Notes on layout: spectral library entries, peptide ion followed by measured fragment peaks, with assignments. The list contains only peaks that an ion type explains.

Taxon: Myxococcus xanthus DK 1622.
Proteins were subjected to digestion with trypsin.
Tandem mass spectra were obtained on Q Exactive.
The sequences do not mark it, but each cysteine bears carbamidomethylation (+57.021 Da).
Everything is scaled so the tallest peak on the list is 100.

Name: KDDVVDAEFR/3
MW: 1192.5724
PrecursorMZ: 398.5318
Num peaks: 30
84.045 18 imm. E-H2O
84.082 85 imm. K-NH3
88.040 28 imm. D
102.056 19 imm. E
112.087 8 imm. R-NH3
120.081 41 imm. F
158.092 23 y1-NH3
159.076 26 DA-CO internal
175.119 65 y1
187.072 15 DA internal
187.108 12 DV-CO internal
215.101 11 DV internal
226.118 14 y3++
244.129 47 b2
305.160 19 y2-NH3
316.114 8 DAE internal
322.187 100 y2
330.129 8 DDV internal
341.145 18 b3-H2O
359.156 27 b3
430.233 19 a4
433.218 9 y3-H2O
440.213 18 b4-H2O
451.230 40 y3
458.225 77 b4
522.267 51 y4
557.294 10 b5
619.283 9 y5-H2O
637.294 76 y5
672.319 12 b6
P(correct): 0.99

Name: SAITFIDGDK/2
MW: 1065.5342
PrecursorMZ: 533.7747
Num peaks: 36
74.061 1 imm. T
84.081 5 imm. K-NH3
86.097 100 imm. L/I
120.081 6 imm. F
129.102 10 y1-H2O
130.086 3 y1-NH3
131.082 23 a2
147.113 7 y1
157.134 3 AI-CO internal
159.077 18 b2
185.129 1 AI internal
187.144 6 IT-CO internal
197.128 6 IT-H2O internal
215.139 8 IT internal
221.128 4 TF-CO internal
244.165 2 a3
249.123 5 TF internal
254.150 1 b3-H2O
262.140 3 y2
272.160 5 b3
288.083 1 DGD internal
319.161 13 y3
344.198 2 ITF-H2O internal
355.198 2 b4-H2O
362.207 2 ITF internal
373.208 2 b4
401.165 2 IDGD internal
416.178 3 y4-H2O
417.161 2 y4-NH3
434.188 28 y4
529.262 2 y5-H2O
547.272 13 y5
694.341 12 y6
777.376 2 y7-H2O
795.388 19 y7
908.469 4 y8
P(correct): 0.99

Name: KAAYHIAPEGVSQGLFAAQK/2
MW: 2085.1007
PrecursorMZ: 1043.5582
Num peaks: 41
147.113 7 y1
200.103 7 AQ internal
251.150 13 HI internal
257.159 13 y2-H2O
258.145 21 y2-NH3
275.171 16 y2
301.128 5 YH internal
346.208 34 y3
372.166 15 AYH internal
414.213 6 YHI internal
417.247 23 y4
434.241 16 b4
485.253 13 AYHI internal
543.305 7 a5
564.315 29 y5
571.300 44 b5
656.391 30 a6
684.383 87 b6
705.364 20 b14++
727.425 21 a7
734.419 15 y7
755.420 88 b7
761.903 7 b15++
826.942 8 y16++
835.441 6 b16++
870.955 5 b17++
871.461 7 b17++ M+1
906.479 15 b18++
949.511 18 y9
1034.555 7 prec-H2O++
1035.051 13 prec-NH3++
1105.601 14 y11
1313.693 5 y13-H2O
1331.695 100 y13
1385.719 5 y14-NH3
1402.732 79 y14
1409.724 5 b14
1515.818 29 y15
1522.803 14 b15
1652.888 15 y16
1811.947 6 b18
P(correct): 0.99